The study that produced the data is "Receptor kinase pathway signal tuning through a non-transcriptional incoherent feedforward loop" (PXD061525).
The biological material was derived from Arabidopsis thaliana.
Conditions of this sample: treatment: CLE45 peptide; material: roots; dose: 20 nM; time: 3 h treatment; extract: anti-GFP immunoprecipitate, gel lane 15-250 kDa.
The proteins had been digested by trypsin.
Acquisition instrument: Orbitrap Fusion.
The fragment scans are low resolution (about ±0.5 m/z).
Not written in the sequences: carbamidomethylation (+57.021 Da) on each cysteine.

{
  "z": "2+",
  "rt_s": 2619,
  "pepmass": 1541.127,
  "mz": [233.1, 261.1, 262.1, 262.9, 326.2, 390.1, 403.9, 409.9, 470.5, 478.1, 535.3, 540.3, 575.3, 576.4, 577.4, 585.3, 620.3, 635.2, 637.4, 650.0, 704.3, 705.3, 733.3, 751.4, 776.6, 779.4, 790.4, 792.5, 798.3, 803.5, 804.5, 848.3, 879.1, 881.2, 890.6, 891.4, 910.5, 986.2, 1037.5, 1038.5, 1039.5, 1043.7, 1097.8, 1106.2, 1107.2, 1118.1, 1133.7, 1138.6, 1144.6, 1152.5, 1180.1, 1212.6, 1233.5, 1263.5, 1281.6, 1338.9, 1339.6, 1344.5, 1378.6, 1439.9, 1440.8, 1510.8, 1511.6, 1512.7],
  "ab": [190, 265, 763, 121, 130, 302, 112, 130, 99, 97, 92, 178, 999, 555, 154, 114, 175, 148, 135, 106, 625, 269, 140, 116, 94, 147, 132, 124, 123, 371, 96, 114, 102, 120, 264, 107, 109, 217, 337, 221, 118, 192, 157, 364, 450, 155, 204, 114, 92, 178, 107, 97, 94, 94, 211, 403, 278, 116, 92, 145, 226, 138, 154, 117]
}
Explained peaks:
a2+	233.1
b2+	261.1
y2+	262.1
b3+	390.1
y5+	575.3
y6+	704.3
y6+ isotope	705.3
b6-H2O+	733.3
b6+	751.4
y7+	803.5
y7+ isotope	804.5
y8+	890.6
y8+ isotope	891.4
y9+	1037.5
y9+ isotope	1038.5
y10+	1152.5
y11+	1281.6
y14+	1510.8
y14+ isotope	1511.6
Plausible peptides:
1. M(+15.99)LEMDDEYEGNVEATGEDFSVEPTDSR, secure
Chemical formula: C126H189N31O55S2 | Calculated monoisotopic mass: 3080.2387 Da | Share of listed intensity explained: 44% | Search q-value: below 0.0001 | Measured neutral mass: 3080.239 Da | Stretches of unproven order: M1-L2, M4-D6, E7-E13, A14-G16, P23-D25, S26-R27